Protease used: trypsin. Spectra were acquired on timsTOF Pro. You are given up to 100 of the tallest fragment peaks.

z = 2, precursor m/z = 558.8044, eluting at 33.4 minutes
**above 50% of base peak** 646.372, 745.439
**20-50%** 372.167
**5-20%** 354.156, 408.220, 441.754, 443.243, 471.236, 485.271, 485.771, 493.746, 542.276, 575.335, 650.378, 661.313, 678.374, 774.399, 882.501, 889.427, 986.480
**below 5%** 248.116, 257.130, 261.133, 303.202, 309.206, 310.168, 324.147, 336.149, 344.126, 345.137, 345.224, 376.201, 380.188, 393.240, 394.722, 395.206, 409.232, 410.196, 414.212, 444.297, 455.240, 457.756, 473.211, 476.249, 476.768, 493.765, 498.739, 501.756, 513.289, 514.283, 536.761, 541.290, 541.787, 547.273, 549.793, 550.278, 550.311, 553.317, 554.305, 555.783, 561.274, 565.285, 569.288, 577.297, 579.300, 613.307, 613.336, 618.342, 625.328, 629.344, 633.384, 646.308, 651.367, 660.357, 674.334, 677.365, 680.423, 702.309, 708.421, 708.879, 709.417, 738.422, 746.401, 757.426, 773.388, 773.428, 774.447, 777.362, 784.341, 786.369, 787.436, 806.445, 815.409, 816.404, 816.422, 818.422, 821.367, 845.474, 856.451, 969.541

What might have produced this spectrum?
FSHVAMVLGR
Chance of being right: 99%

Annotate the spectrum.
345.22: y3, 354.16: b3-H2O, 372.17: b3, 395.21: internal-SHVA, 441.75: y8++, 443.24: b8++, 444.30: y4, 471.24: b4, 485.27: y9++, 542.28: b5, 549.79: prec-H2O++, 575.34: y5, 629.34: y6-NH3, 646.37: y6, 745.44: y7, 882.50: y8, 969.54: y9

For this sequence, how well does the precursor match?
From the calculated m/z, 558.8028, an error of +2.9 ppm follows.

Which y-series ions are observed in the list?
y3, y4, y5, y6, y7, y8 and y9.

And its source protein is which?
CCR4-NOT transcription complex subunit 9 (EDS130_LOCUS7540, A0A814U495, Adineta ricciae), residues 249 to 258 (not unique: other genes encoding it, 6).